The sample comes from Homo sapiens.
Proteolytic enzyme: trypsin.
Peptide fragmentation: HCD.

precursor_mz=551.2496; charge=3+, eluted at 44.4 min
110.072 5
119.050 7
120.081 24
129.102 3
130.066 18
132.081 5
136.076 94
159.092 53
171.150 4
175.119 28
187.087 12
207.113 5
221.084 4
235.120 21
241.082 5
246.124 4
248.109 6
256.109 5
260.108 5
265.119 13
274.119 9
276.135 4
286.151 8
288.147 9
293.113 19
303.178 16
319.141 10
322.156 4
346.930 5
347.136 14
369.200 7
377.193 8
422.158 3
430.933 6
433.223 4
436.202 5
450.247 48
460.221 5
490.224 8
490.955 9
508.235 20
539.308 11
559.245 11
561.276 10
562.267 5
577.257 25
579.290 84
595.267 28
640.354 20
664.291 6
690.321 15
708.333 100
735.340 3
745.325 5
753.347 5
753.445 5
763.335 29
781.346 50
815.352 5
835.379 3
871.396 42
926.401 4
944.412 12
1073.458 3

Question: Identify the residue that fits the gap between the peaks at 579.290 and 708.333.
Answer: The interval measures 129.043 and matches glutamate (E), residue mass 129.043.

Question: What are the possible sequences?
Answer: HPAAMSWYEEFQR [very strong]

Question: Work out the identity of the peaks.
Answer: 708.333 y(5); 136.076 immonium Y; 579.290 y(4); 159.092 immonium W; 781.346 b(7); 450.247 y(3); 871.396 y(6); 763.335 b(7)-H2O; 595.267 b(6); 175.119 y(1); 577.257 b(6)-H2O; 120.081 immonium F; 235.120 b(2); 508.235 b(5); 293.113 internal YE; 303.178 y(2); 690.321 y(5)-H2O; 265.119 internal YE-CO; 944.412 b(8); 561.276 y(4)-H2O; 288.147 b(3)-H2O; 274.119 internal SW; 286.151 y(2)-NH3; 490.224 b(5)-H2O; 377.193 b(4); 753.347 a(7); 436.202 y(6) 2+; 562.267 y(4)-NH3; 110.072 immonium H; 256.109 internal SW-H2O; 276.135 internal FQ; 433.223 y(3)-NH3; 246.124 internal SW-CO; 926.401 b(8)-H2O; 422.158 internal YEE; 1073.458 b(9)

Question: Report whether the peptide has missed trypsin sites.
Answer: No.

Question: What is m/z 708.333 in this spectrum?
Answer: m/z 708.333 represents y(5), namely the last 5 residues (EEFQR), charge 1+.

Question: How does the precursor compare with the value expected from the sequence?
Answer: Against the calculated m/z of 551.2489, the error is +1.2 ppm.